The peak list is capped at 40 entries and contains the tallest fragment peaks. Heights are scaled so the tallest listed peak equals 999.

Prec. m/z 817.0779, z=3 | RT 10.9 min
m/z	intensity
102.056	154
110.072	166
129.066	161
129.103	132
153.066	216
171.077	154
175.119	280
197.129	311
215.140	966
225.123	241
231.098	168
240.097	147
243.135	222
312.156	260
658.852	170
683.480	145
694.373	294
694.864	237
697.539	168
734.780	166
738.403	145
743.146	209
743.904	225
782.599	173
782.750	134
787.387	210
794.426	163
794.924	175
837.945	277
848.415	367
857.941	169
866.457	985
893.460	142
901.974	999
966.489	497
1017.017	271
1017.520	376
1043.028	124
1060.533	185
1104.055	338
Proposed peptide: ELSSTEAGSTVAGAALRPSHHSQR 99%
Modified residues: none
Elemental formula: C100H165N35O37
Theoretical neutral mass: 2448.2106 Da
Mass error: +0.5 ppm
Matched intensity: 76%
Organism: Homo sapiens
Measured neutral mass: 2448.212 Da
Order not shown by the fragments: E1-L2, G13-R17, P18-S19, H20-Q23
Peak labels:
- 175.119: y1
- 848.415: y7
- 658.852: y12++
- 694.373: y13++
- 743.904: y14++
- 794.426: y15++
- 837.945: y16++
- 866.457: y17++
- 901.974: y18++
- 966.489: y19++
- 1017.017: y20++
- 1060.533: y21++
- 1104.055: y22++
- 243.135: b2
- 893.460: b19++
- 857.941: y17-NH3++
- 225.123: b2-H2O
- 312.156: b3-H2O
- 102.056: a1
- 215.140: a2
- 129.066: internal AG
- 231.098: internal TE
- 110.072: immonium H
- 794.924: y15++ iso1
- 1017.520: y20++ iso1

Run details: This sample is of Homo sapiens origin. Conditions of this sample: strain: HUVEC (primary human umbilical vein endothelial cells); material: endothelial cells; treatment: interleukin 1-beta; extract: nuclear protein fraction; method: label-free DDA, Q Exactive. Digestion of the proteins employed trypsin. Dissociation method: HCD.